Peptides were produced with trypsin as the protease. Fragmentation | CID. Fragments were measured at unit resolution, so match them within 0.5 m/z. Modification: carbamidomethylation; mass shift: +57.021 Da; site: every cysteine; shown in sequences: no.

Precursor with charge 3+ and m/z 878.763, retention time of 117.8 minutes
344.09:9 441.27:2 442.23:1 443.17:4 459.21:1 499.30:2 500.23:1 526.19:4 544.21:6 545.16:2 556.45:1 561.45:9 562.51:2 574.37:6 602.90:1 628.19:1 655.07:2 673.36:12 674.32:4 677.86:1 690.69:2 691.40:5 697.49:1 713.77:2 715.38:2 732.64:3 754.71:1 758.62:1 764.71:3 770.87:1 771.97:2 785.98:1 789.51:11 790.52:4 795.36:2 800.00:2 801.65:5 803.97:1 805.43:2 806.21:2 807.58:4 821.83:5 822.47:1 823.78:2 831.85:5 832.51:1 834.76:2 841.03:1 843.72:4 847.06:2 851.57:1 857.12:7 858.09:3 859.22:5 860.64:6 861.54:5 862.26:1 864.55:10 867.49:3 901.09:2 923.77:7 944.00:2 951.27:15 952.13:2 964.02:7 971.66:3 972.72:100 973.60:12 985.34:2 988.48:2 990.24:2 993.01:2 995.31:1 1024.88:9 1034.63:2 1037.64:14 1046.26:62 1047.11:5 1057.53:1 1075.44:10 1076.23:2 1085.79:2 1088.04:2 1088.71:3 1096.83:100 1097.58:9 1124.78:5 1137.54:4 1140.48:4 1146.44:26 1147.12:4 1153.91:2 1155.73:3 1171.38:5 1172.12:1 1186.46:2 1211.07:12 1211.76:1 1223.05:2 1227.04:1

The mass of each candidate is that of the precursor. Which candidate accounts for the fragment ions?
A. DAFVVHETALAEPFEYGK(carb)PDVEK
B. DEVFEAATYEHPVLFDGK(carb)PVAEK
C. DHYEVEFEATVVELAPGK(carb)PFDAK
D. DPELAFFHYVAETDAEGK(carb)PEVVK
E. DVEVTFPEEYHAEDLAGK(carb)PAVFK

(E)
Matching the b and y ions to the spectrum gives 6 for A, 7 for B, 7 for C, 5 for D and 25 for E.

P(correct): 0.90
Annotated peaks: 561.45 [y5]; 732.64 [y6 +K(carb)]; 789.51 [y7 +G]; 860.64 [y8 +A]; 1088.71 [y10 +DL]; 972.72 [y17²⁺]; 1046.26 [y18²⁺ +F]; 1096.83 [y19²⁺ +T]; 1146.44 [y20²⁺ +V]; 1211.07 [y21²⁺ +E]; 344.09 [b3 +DVE]; 443.17 [b4 +V]; 544.21 [b5 +T]; 691.40 [b6 +F]; 1037.64 [b18²⁺]; 526.19 [b5-H2O]; 673.36 [b6-H2O]; 545.16 [b5 iso1]; 562.51 [y5 iso1]; 674.32 [b6-H2O iso1]; 790.52 [y7 iso1]